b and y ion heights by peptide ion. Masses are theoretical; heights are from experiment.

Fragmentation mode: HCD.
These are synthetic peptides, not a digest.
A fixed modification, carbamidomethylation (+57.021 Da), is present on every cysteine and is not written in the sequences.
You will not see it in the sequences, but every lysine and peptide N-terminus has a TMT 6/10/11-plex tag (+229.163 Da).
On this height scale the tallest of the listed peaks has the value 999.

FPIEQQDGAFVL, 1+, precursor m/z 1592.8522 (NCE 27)
377.239 440 b1
474.291 50 b2
587.375 300 b3
716.418 420 b4
749.383 50 y7
844.477 430 b5
972.535 360 b6
1087.562 999 b7
1144.584 170 b8
1215.621 689 b9
1216.621 519 y11
1362.689 719 b10
1461.758 909 b11

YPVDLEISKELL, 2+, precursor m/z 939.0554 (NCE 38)
393.234 999 b1
490.286 50 b2
589.355 60 b3
704.382 360 b4
731.486 90 y4
752.445 60 b9++
816.966 170 b10++
817.466 210 b5
818.518 230 y5
873.508 60 b11++
931.603 130 y6
946.508 130 b6
1059.592 50 b7
1060.645 100 y7
1146.624 20 b8
1173.729 130 y8
1288.756 50 y9
1387.825 20 y10
1484.877 210 y11

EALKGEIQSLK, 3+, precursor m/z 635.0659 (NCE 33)
376.276 333 y1
543.832 999 b6++
576.392 333 y3
600.374 666 b7++
664.403 333 b8++
704.450 333 y4
772.992 333 y10++

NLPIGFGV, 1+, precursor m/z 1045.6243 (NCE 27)
344.213 220 b1
379.198 20 y4
457.297 999 b2
554.350 80 b3
589.334 310 y6
667.434 320 b4
702.419 100 y7
724.456 180 b5
871.524 320 b6
928.545 100 b7

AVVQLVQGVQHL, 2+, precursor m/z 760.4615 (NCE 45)
269.161 340 y2
301.207 480 b1
400.276 649 b2
499.344 589 b3
553.309 10 y5
627.403 999 b4
740.487 490 b5
839.555 160 b6
967.614 50 b7
1024.635 40 b8

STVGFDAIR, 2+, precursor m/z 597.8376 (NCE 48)
175.119 999 y1
288.203 80 y2
317.202 260 b1
359.240 779 y3
418.250 400 b2
474.267 40 y4
517.318 190 b3
574.340 450 b4
621.336 20 y5
678.357 60 y6
721.408 80 b5
777.425 30 y7
836.435 440 b6
878.473 20 y8
907.472 30 b7

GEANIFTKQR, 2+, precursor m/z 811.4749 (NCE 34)
175.119 569 y1
287.192 310 b1
303.178 110 y2
416.234 749 b2
487.271 310 b3
511.321 20 y6++
568.343 30 y7++
601.314 999 b4
603.861 120 y8++
668.383 30 y9++
714.398 460 b5
724.419 190 b9++
761.483 160 y4
861.467 360 b6
908.552 330 y5
962.514 160 b7
1021.636 170 y6
1135.678 210 y7
1206.716 380 y8
1319.772 50 b8
1335.758 110 y9